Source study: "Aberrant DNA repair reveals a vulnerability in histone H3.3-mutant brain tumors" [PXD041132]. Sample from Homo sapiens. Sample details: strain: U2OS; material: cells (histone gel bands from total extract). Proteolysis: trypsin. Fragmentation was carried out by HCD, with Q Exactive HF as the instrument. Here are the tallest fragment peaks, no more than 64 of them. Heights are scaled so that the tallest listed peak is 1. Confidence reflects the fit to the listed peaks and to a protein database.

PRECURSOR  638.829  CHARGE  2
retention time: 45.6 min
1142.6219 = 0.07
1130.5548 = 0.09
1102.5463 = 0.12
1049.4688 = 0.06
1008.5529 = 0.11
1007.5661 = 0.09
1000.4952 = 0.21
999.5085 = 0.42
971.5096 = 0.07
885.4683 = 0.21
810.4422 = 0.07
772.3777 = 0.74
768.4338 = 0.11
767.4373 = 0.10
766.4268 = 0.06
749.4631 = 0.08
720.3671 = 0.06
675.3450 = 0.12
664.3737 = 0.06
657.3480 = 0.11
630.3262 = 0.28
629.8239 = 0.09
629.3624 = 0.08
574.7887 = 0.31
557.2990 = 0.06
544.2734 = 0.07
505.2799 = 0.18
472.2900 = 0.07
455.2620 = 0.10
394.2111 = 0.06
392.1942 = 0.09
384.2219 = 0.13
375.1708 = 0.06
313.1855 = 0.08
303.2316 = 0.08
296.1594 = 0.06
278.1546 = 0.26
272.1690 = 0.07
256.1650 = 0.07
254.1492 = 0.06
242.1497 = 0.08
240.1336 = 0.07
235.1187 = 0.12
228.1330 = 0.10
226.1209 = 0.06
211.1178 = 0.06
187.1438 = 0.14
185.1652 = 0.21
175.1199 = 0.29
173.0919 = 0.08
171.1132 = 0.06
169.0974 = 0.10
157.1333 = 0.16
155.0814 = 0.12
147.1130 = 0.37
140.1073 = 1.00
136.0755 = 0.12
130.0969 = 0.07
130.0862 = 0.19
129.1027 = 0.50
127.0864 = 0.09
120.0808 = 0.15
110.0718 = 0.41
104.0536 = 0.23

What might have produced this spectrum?
- ARMNALDLNMK 0.99

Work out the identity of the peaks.
772.38 (b7), 129.10 (y1-H2O), 999.51 (b9), 147.11 (y1), 630.33 (precursor-NH3++), 278.15 (y2), 104.05 (immonium M), 885.47 (b8), 130.09 (y1-NH3), 505.28 (y4), 1102.55 (a10), 657.35 (b6), 629.82 (precursor-H2O++), 392.19 (y3), 1130.55 (b10), 971.51 (a9), 544.27 (b5), 211.12 (b2-NH3), 394.21 (y7-NH3++), 375.17 (y3-NH3)

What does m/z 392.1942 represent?
m/z: 392.1942 | Ion: y3 | Description: the last 3 residues (NMK), charge 1+

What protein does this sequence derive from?
Heme oxygenase 2 (HMOX2, P30519), residues 204 to 214.